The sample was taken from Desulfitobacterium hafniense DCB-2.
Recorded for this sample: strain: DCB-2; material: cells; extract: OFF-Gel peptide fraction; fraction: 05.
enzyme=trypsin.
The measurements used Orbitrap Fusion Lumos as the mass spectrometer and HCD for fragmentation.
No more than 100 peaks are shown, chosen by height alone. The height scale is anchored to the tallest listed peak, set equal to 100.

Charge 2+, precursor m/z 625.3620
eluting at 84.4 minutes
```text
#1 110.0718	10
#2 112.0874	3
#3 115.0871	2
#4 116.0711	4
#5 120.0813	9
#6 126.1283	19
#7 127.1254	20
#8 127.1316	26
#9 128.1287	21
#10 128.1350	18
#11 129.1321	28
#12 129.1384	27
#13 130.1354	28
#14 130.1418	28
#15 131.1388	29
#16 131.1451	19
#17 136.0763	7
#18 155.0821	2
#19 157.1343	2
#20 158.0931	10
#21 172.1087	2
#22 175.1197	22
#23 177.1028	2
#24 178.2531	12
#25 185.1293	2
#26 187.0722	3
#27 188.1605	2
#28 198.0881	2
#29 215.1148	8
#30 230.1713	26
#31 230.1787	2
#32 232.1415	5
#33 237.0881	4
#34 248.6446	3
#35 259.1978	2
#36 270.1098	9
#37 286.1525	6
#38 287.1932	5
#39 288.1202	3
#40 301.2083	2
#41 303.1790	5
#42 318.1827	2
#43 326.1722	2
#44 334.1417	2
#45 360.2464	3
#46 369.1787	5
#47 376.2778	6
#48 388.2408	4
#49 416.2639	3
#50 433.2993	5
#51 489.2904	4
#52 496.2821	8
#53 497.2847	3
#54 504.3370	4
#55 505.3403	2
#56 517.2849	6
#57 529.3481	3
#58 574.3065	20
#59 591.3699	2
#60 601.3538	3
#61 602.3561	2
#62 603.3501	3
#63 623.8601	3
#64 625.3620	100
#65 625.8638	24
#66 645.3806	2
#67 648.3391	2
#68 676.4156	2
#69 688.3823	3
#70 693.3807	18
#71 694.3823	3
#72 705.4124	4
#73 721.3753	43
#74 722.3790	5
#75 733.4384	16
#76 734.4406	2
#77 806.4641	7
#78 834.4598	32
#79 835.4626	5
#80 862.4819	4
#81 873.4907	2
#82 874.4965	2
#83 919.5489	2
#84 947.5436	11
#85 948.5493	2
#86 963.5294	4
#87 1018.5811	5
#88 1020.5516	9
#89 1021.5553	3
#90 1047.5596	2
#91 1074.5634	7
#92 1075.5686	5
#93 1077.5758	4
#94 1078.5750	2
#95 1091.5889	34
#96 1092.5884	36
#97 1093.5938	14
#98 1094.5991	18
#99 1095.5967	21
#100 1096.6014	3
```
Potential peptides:
1) (tmt)-GTEGFLLAGR (very high, 99%)
Modified residues: a TMT 6/10/11-plex tag on the N-terminus
Molecular formula: C53[13C]4H93N14[15N]O16
Mass error: +5.2 ppm
Cleavages seen: 9 of 9
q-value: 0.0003
Protein match: Na+/solute symporter (Dhaf_1525, B8FP52)
Taxon: Desulfitobacterium hafniense
Precursor neutral mass: 1248.709 Da
Order not shown by the fragments: none
Ion assignments:
y1	175.1197
y2	232.1415
y3	303.1790
y4	416.2639
y5	529.3481
y6	676.4156
y7	733.4384
y8	862.4819
y9	963.5294
b1	287.1932
b2	388.2408
b3	517.2849
b4	574.3065
b5	721.3753
b6	834.4598
b7	947.5436
b8	1018.5811
y1-NH3	158.0931
y2-NH3	215.1148
y3-NH3	286.1525
a1	259.1978
a2	360.2464
a3	489.2904
a5	693.3807
a6	806.4641
a7	919.5489
prec++	625.3620
int. LA-CO	157.1343
int. LA	185.1293
int. EG	187.0722
int. TEG-H2O	270.1098
int. TEG	288.1202
int. GFL	318.1827
int. EGF	334.1417
imm R-NH3	112.0874
imm F	120.0813
intact tag	230.1713
reporter	126.1283
reporter	127.1254
reporter	127.1316
reporter	128.1287
reporter	128.1350
reporter	129.1321
reporter	129.1384
reporter	130.1354
reporter	130.1418
reporter	131.1388
reporter	131.1451
prec++ isotope	625.8638
a5 isotope	694.3823
b5 isotope	722.3790
y7 isotope	734.4406
b6 isotope	835.4626
b7 isotope	948.5493